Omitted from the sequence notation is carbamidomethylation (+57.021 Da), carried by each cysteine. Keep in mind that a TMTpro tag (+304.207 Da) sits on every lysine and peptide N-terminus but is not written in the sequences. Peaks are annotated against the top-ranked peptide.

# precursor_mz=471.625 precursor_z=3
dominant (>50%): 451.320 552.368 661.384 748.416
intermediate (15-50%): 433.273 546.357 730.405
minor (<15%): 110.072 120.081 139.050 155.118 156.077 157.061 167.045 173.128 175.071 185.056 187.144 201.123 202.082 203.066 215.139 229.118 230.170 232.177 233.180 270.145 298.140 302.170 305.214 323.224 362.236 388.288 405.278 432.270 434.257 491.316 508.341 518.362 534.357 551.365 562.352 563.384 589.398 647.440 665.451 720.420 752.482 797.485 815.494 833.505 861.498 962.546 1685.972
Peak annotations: 451.320 is y1 +K, 552.368 is y2 +T, 665.451 is y3 +I, 752.482 is y4 +S, 434.257 is y5²⁺ +D, 362.236 is b1 +G, 433.273 is b2 +A, 546.357 is b3 +L, 661.384 is b4 +D, 748.416 is b5 +S, 861.498 is b6 +I, 962.546 is b7 +T, 534.357 is y2-H2O, 647.440 is y3-H2O, 730.405 is b5-H2O, 405.278 is a2, 518.362 is a3, 720.420 is a5, 833.505 is a6, 173.128 is internal SI-CO, 175.071 is internal DS-CO, 185.056 is internal DS-H2O, 187.144 is internal IT-CO, 201.123 is internal SI, 203.066 is internal DS, 215.139 is internal IT, 229.118 is internal LD, 302.170 is internal SIT, 305.214 is cleaved tag
What it could be:
* GALDSITK (0.99)
Chemical formula: C50[13C]14H111N11[15N]4O19
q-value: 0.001
Organism: Python bivittatus
Precursor neutral mass: 1411.853 Da

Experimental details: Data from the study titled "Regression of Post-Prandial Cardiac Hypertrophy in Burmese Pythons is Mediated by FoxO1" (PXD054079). The sample is from Python bivittatus. Conditions of this sample: material: heart ventricle tissue; mixed: pooled feeding timepoints (TMT multiplex). The peptides come from proteins digested with trypsin. Instrument: Q Exactive HF-X. Fragments with a clear isotope pattern were recalculated as singly charged ions.